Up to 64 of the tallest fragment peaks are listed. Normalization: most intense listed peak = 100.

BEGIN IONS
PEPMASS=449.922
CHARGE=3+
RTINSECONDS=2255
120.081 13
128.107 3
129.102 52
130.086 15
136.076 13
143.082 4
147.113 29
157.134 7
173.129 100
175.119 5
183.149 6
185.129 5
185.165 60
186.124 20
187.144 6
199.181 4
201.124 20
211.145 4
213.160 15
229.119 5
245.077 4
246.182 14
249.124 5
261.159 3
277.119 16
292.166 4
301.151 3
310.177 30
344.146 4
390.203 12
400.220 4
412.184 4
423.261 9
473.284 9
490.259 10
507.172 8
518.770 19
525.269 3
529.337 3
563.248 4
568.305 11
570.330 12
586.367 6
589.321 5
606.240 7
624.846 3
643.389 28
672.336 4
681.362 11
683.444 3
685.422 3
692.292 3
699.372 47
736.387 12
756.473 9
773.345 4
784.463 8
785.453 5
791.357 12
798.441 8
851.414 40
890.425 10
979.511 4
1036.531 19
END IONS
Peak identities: y1 +K 147.113, y2 +V 246.182, y3²⁺ +V 173.129, y5 +DE 589.321, y6 +F 736.387, y7 +N[+0.9840] 851.414, y8 +K 979.511, y8²⁺ 490.259, y9 +G 1036.531, y9²⁺ 518.770, y10²⁺ +V 568.305, y11²⁺ +L 624.846, b2 +VL 213.160, y1-H2O 129.102, y1-NH3 130.086, a2 185.165, int(GK) 186.124, int(EV-CO) 201.124, int(EV) 229.119, int(DE) 245.077, int(GKN[+0.9840]) 301.151, int(DEV) 344.146, int(VGKN[+0.9840]) 400.220, int(N[+0.9840]FDE) 507.172, imm F 120.081
Proposed sequence: VLVGKN[+0.9840]FDEVVK
Conf.: 99%
PTMs: deamidation on N6; Formula: C62H102N14O19; Backbone bonds with an ion: 10 of 11; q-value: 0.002; Observed mass: 1346.744 Da; Order not fixed by the main ion series: D8-E9

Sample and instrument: Enzymatic digestion was performed using trypsin. The measurements were made on Orbitrap Fusion Lumos.